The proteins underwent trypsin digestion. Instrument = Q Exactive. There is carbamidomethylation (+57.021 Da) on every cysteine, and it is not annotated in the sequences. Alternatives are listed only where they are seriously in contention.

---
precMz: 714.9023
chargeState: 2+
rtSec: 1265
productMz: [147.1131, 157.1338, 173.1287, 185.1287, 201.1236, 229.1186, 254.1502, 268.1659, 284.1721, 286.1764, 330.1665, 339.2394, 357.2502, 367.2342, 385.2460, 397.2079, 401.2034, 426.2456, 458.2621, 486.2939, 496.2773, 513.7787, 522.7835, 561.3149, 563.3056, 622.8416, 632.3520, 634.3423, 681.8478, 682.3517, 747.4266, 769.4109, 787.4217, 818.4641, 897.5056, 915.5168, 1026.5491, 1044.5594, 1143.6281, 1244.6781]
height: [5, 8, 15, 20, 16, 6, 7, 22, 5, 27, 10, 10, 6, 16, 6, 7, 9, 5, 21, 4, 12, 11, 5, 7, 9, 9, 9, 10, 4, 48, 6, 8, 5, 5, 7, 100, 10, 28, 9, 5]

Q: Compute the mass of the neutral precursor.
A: Neutral mass = 2 × (m/z − 1.00728) = 1427.790 Da.

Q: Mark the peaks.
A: 147.11 is y1 +K, 284.17 is y2 +H, 426.25 is y4 +AA, 563.31 is y5 +H, 634.34 is y6 +A, 747.43 is y7 +L, 818.46 is y8 +A, 915.52 is y9 +P, 458.26 is y9^2+, 1044.56 is y10 +E, 522.78 is y10^2+, 1143.63 is y11 +V, 1244.68 is y12 +T, 622.84 is y12^2+, 185.13 is b2 +LA, 286.18 is b3 +T, 385.25 is b4 +V, 1026.55 is y10-H2O, 513.78 is y10-H2O^2+, 268.17 is b3-H2O, 367.23 is b4-H2O, 496.28 is b5-H2O, 157.13 is a2, 357.25 is a4, 173.13 is internal TV-CO, 201.12 is internal TV, 229.12 is internal VE, 330.17 is internal TVE, 397.21 is internal VEPA, 401.20 is internal ATVE, 561.31 is internal PALAHA

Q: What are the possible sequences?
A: LATVEPALAHAAHK (confidence 99%)

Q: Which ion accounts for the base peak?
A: m/z 915.5168 is assigned as y9, that is, the last 9 residues (PALAHAAHK), charge 1+.

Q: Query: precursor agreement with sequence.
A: The mass error is +1.1 ppm, as the calculated m/z is 714.9015.